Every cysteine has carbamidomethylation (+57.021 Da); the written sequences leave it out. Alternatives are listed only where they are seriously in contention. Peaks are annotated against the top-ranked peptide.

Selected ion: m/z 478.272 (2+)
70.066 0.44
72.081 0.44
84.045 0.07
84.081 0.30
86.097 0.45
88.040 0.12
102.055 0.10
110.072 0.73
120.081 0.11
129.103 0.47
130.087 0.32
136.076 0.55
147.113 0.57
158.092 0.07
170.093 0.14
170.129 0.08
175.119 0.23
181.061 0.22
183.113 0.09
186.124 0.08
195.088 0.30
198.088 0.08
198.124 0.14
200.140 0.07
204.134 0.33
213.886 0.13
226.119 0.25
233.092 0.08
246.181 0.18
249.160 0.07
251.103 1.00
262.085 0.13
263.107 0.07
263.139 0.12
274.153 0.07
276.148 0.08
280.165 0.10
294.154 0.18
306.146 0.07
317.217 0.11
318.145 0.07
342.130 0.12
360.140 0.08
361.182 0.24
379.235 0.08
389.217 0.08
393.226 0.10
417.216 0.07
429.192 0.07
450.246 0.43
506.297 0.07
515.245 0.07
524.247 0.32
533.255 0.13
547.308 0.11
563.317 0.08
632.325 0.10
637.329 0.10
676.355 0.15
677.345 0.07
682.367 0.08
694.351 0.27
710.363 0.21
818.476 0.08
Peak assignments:
147.113 y1 +K
246.181 y2 +V
506.297 y4 +PY
563.317 y5 +G
818.476 y8 +GVV
195.088 b2 +HG
294.154 b3 +V
393.226 b4 +V
450.246 b5 +G
274.153 b6²⁺ +P
710.363 b7 +Y
129.103 y1-H2O
130.087 y1-NH3
276.148 b3-H2O
682.367 a7
263.139 YV internal
318.145 GPY internal
417.216 VGPY internal
70.066 Imm-P
72.081 Imm-V
84.081 Imm-K-NH3
110.072 Imm-H
136.076 Imm-Y
Possible peptides:
- HGVVGPYVK (very strong)
Modified residues: none
Molecular formula: C45H70N12O11
Monoisotopic mass: 954.5287 Da
Backbone bonds with an ion: 8 of 8
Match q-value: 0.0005
Precursor neutral mass: 954.529 Da

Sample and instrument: The study covers Bos taurus and Mus musculus. For digestion, trypsin was used. Instrument = Q Exactive HF; fragmentation = HCD.